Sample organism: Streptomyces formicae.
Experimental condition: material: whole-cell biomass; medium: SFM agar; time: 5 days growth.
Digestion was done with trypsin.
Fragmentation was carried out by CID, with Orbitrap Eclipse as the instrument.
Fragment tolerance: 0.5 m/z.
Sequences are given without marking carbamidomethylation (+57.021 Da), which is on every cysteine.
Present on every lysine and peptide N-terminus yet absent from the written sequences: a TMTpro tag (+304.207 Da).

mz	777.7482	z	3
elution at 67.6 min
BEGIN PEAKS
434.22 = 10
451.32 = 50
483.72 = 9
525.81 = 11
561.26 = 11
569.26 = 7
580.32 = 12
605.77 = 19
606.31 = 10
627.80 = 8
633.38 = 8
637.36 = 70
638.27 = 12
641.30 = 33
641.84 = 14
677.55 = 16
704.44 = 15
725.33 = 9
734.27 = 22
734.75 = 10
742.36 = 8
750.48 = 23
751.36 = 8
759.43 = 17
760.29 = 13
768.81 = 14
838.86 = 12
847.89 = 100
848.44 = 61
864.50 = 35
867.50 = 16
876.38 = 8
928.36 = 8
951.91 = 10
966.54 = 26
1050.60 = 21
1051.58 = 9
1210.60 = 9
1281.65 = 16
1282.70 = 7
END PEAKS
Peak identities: 451.32: y1 +K, 580.32: y2 +E, 637.36: y3 +G, 750.48: y4 +L, 864.50: y5 +N, 1050.60: y7 +N(deam)A, 525.81: y7²⁺, 561.26: y8²⁺ +A, 633.38: b3 +TVQ, 704.44: b4 +A, 867.50: b5 +Y, 966.54: b6 +V, 1210.60: b8 +DE, 605.77: b8²⁺, 1281.65: b9 +A, 641.30: b9²⁺, 734.27: b11²⁺ +N(deam)A, 847.89: b13²⁺ +NL, 876.38: b14²⁺ +G, 725.33: b11-H2O²⁺, 434.22: y1-NH3 or b5²⁺, 638.27: y3+i, 751.36: y4+i, 1051.58: y7+i, 1282.70: b9+i
Sequence: TVQAYVDEAN(deam)ANLGEK (prob. 0.90)
Elemental formula: C89[13C]14H165N21[15N]4O35 | Share of listed intensity explained: 72% | Protein's organism: Streptomyces formicae | Neutral mass: 2330.223 Da | Residues whose order the peaks leave open: T1-Q3, D7-E8, N10-A11